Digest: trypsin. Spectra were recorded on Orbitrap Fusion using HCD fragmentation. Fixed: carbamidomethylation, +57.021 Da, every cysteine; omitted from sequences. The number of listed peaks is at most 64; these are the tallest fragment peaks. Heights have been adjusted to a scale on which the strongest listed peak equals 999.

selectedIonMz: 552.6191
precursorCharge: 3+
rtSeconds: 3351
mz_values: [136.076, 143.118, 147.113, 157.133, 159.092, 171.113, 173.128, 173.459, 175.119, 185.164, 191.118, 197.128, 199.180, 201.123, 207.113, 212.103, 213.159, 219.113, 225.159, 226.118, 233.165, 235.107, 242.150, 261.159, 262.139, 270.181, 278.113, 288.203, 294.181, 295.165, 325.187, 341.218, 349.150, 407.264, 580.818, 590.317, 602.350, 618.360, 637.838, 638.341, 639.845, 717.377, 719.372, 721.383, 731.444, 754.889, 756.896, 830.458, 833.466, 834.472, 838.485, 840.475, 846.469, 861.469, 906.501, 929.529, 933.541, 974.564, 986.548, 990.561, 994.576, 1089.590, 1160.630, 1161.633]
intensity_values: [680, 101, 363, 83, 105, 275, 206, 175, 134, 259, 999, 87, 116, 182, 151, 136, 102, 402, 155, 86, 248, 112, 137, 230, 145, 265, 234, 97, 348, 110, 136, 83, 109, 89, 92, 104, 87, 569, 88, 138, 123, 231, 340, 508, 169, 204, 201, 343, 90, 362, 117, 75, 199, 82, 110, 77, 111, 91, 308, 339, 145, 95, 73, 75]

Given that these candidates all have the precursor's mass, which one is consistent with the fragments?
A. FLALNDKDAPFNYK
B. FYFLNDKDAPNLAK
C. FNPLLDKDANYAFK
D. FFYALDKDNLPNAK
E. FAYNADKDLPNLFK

Option E, FAYNADKDLPNLFK. b and y ions matched to peaks: 3 for A, 2 for B, 3 for C, 2 for D and 15 for E.

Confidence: 99%
Fragment ions:
y1	147.113
y2	294.181
y3	407.264
y4^2	261.159
y5	618.360
y6	731.444
y7	846.469
y8	974.564
y9	1089.590
y10	1160.630
y10^2	580.818
y11^2	637.838
y12^2	719.372
y13^2	754.889
b2	219.113
a2	191.118
int(LPN)	325.187
int(AYN)	349.150
imm(Y)	136.076
y10 iso1	1161.633